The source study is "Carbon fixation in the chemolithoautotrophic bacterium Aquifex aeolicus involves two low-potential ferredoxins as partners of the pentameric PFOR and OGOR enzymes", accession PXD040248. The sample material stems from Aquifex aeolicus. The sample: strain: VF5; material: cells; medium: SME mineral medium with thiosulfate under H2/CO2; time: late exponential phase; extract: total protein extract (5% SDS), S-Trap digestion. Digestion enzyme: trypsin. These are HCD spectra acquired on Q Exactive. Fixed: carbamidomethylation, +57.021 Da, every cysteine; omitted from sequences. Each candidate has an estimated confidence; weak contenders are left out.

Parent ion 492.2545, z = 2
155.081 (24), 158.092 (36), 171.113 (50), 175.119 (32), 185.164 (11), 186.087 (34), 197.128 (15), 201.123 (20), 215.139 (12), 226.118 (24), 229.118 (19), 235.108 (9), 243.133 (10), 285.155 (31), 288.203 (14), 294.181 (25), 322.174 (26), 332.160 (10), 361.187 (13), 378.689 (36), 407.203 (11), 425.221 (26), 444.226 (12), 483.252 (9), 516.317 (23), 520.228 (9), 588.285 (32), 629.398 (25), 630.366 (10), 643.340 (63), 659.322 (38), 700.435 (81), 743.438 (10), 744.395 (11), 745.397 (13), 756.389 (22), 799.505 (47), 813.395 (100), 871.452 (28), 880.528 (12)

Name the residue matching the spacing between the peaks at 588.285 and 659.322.
A difference of 71.037 is observed; it matches alanine (A), residue mass 71.037.

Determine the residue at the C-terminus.
K, lysine.

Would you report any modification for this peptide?
No modification to report.

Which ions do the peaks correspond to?
294.181 -> y2 | 425.221 -> y3 | 588.285 -> y4 | 659.322 -> y5 | 378.689 -> y6++ | 813.395 -> y7 | 407.203 -> y7++ | 171.113 -> b2 | 483.252 -> precursor-H2O++ | 226.118 -> int(GPA) | 332.160 -> int(PAY)

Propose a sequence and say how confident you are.
GIGPAYMFK
Conf.: near certain, 99%
Apparently also in the isolation window: NAVAIILDR (2+, m/z 492.80): 175.119 -> y1 | 186.087 -> b2 | 285.155 -> b3 | 516.317 -> y4 | 629.398 -> y5 | 700.435 -> y6 | 799.505 -> y7